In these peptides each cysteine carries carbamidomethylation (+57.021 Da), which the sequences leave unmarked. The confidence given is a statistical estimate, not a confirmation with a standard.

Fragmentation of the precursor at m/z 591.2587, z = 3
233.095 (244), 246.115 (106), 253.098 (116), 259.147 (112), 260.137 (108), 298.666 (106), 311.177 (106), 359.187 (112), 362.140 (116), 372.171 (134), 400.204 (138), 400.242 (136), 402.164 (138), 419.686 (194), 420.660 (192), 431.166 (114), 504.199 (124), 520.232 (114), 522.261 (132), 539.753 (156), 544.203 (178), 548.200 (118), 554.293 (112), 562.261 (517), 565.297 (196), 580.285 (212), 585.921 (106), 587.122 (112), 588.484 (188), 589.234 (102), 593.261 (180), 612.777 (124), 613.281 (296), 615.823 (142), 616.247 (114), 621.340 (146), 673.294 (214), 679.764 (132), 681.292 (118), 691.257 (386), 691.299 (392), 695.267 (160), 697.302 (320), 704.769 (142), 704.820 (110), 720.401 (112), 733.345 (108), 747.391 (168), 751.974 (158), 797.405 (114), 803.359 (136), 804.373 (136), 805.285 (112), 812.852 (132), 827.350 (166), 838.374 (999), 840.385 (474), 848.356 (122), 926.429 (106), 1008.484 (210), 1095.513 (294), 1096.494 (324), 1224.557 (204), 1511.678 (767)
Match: METWESGIFEYHDK (confident)
Mods: none; Molecular formula: C80H110N18O26S; Matched intensity: 38%; Residues whose order the peaks leave open: M1-E2, G7-I8, Y11-K14
Peak labels: a2+ (233.095), b3+ (362.140), y6++ (419.686), y9-NH3++ (539.753), y4+ (562.261), y10++ (612.777), y5-H2O+ (673.294), y5+ (691.299), y11-NH3++ (697.302), y6+ (838.374), y8+ (1008.484), y9+ (1095.513), y10+ (1224.557), y12+ (1511.678)

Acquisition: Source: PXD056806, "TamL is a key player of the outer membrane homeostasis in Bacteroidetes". Taxonomy: Flavobacterium johnsoniae. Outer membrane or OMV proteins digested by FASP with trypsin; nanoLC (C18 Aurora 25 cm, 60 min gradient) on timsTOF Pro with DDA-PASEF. Sample conditions: medium: CYE medium. The peptides come from proteins digested with trypsin. Spectra from timsTOF Pro.